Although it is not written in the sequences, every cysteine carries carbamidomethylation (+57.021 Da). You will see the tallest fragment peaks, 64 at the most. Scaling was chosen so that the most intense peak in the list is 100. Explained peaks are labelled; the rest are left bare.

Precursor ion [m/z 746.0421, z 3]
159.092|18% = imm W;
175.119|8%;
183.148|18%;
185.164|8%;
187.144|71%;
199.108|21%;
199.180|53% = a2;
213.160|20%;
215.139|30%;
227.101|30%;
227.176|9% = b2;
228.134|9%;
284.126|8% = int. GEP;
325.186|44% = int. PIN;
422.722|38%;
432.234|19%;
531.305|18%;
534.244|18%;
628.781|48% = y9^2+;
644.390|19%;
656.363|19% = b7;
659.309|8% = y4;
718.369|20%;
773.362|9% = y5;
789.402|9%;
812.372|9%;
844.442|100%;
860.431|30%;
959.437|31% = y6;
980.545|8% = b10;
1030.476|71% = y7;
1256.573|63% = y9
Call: LLGSVGEPINPEAWNWYYK [0.90]
PTMs: none; Theoretical neutral mass: 2235.1001 Da; Error: +2.0 ppm; Matched intensity: 44%; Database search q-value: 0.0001; Residues the ladder does not order: G3-E7, P8-N10, P11-E12, W16-K19

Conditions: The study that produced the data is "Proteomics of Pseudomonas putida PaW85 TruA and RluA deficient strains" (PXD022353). Source species: Pseudomonas putida KT2440. Recorded for this sample: strain: PaW85 (KT2440 isogenic); material: whole cells; genotype: wild type; medium: M9 glucose + casamino acids; time: mid-log phase. Digestion protease: trypsin. What were the spectra measured on? LTQ Orbitrap XL.